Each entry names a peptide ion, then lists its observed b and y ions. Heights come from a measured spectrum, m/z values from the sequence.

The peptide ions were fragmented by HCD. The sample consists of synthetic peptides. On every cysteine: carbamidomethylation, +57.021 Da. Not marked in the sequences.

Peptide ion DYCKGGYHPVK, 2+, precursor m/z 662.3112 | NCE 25
147.113 220 y1
246.181 50 y2
279.098 140 b2
343.234 999 y3
439.128 340 b3
443.251 40 y8^2
480.293 130 y4
491.198 180 b8^2
523.266 789 y9^2
539.724 70 b9^2
567.223 50 b4
589.258 699 b10^2
604.798 849 y10^2
624.245 40 b5
643.356 30 y5
681.266 40 b6
700.378 100 y6
757.399 869 y7
844.329 60 b7
885.494 350 y8
981.388 869 b8
1045.525 160 y9
1078.441 30 b9
1177.510 110 b10

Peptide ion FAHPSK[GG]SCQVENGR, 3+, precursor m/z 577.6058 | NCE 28
219.113 40 b2
232.140 40 y2
346.183 130 y3
351.680 20 y6^2
356.172 539 b3
391.701 20 b6^2
431.695 50 y7^2
435.217 40 b7^2
475.226 609 y4
515.232 100 b8^2
540.257 70 b5
574.294 519 y5
579.261 130 b9^2
596.280 40 y9^2
628.796 110 b10^2
639.796 50 y10^2
688.323 999 y11^2
693.317 40 b11^2
702.353 280 y6
756.852 90 y12^2
782.394 60 b6
792.371 40 y13^2
862.384 90 y7
869.426 50 b7
949.416 110 y8
1029.457 20 b8
1278.586 20 y10

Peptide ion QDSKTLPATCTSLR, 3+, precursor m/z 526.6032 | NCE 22
175.119 50 y1
238.645 20 y4^2
244.093 70 b2
288.203 30 y2
318.660 260 y5^2
337.179 80 b6^2
369.184 480 y6^2
375.235 190 y3
385.706 50 b7^2
421.224 140 b8^2
453.229 999 y8^2
471.748 130 b9^2
476.283 529 y4
509.771 30 y9^2
551.763 30 b10^2
560.267 20 b5
602.287 20 b11^2
624.342 20 y11^2
636.313 669 y5
645.803 20 b12^2
667.858 220 y12^2
673.352 210 b6
725.372 210 y13^2
737.361 440 y6
808.398 150 y7
841.441 90 b8
905.451 150 y8
942.489 40 b9

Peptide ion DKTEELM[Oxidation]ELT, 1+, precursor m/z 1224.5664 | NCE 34
120.066 20 y1
233.150 30 y2
244.129 430 b2
345.177 330 b3
474.219 440 b4
509.228 80 y4
603.262 779 b5
622.312 50 y5
716.346 999 b6
863.382 260 b7
992.424 490 b8
1105.508 290 b9
1109.539 70 y9

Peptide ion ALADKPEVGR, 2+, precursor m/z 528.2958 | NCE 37
175.119 90 y1
185.128 350 b2
232.140 40 y2
256.166 40 b3
279.156 30 y5^2
331.209 150 y3
343.203 90 y6^2
371.193 30 b4
400.717 30 y7^2
436.235 100 y8^2
460.251 50 y4
492.777 70 y9^2
557.304 999 y5
685.399 340 y6
800.426 190 y7
871.463 290 y8

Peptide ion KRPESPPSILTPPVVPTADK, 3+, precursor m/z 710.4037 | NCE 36
147.113 100 y1
262.140 80 y2
285.203 40 b2
333.177 80 y3
348.195 80 b6^2
396.722 60 b7^2
413.737 250 y8^2
434.225 50 y4
440.238 180 b8^2
462.263 509 y9^2
496.780 160 b9^2
511.299 60 b4
531.277 999 y5
553.322 100 b10^2
598.331 60 b5
603.846 40 b11^2
630.346 230 y6
695.383 40 b6
729.414 70 y7
750.433 10 b14^2
826.467 360 y8
879.468 140 b8
923.520 619 y9
992.552 200 b9
1024.567 90 y10
1105.636 60 b10
1137.651 10 y11
1206.684 50 b11

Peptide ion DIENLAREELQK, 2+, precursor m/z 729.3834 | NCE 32
147.113 629 y1
229.118 539 b2
275.171 270 y2
358.161 200 b3
388.255 260 y3
471.238 40 b8^2
472.204 220 b4
493.785 30 y8^2
517.298 90 y4
535.759 80 b9^2
550.807 210 y9^2
585.288 130 b5
592.301 30 b10^2
615.328 420 y10^2
646.341 40 y5
656.325 70 b6
671.870 320 y11^2
802.442 140 y6
812.426 110 b7
873.479 440 y7
941.469 170 b8
986.563 180 y8
1070.511 999 b9
1100.606 360 y9
1183.595 889 b10
1229.648 380 y10
1311.654 619 b11

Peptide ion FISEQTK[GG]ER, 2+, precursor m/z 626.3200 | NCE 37
175.119 90 y1
261.160 100 b2
304.162 40 y2
348.192 30 b3
546.299 60 y3
647.347 170 y4
775.406 210 y5
904.448 130 y6
991.480 999 y7
1104.564 50 y8

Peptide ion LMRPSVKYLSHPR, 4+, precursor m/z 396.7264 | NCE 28
136.589 30 y2^2
137.082 20 y3^3
175.119 220 y1
201.120 80 b3^2
205.119 60 y3^2
245.132 20 b2
248.635 50 y4^2
258.142 10 y6^3
272.172 649 y2
293.163 40 b5^2
300.840 40 y7^3
305.177 90 y5^2
325.853 20 b8^3
386.709 200 y6^2
395.224 30 y10^3
401.233 60 b3
409.231 150 y3
438.245 30 b11^3
447.258 200 y11^3
450.756 150 y7^2
488.276 110 b8^2
490.938 999 y12^3
496.263 500 y4
500.290 40 y8^2
543.806 250 y9^2
544.818 30 b9^2
585.318 160 b5
588.334 110 b10^2
592.333 90 y10^2
609.347 330 y5
656.863 20 b11^2
684.386 130 b6
772.410 250 y6
812.481 30 b7
900.505 30 y7

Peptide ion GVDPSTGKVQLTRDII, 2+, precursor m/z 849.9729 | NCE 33
132.102 10 y1
157.097 150 b2
272.124 110 b3
369.177 30 b4
516.314 60 y4
543.338 30 y9^2
557.257 20 b6
571.848 30 y10^2
592.320 190 b12^2
614.278 10 b7
617.362 140 y5
622.372 60 y11^2
665.888 90 y12^2
714.414 999 y13^2
727.884 110 b14^2
730.446 130 y6
771.928 130 y14^2
784.426 50 b15^2
858.504 310 y7
957.573 360 y8
969.500 20 b10
1085.668 90 y9
1142.689 250 y10
1243.737 120 y11
1330.769 110 y12
1427.822 140 y13
1542.849 20 y14

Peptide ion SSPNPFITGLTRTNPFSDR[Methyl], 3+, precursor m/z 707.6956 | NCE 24
175.071 75 b2
386.167 50 b4
639.333 75 y11^2
689.857 175 y12^2
746.399 75 y13^2
819.934 50 y14^2
868.460 999 y15^2
925.481 100 y16^2
974.008 325 y17^2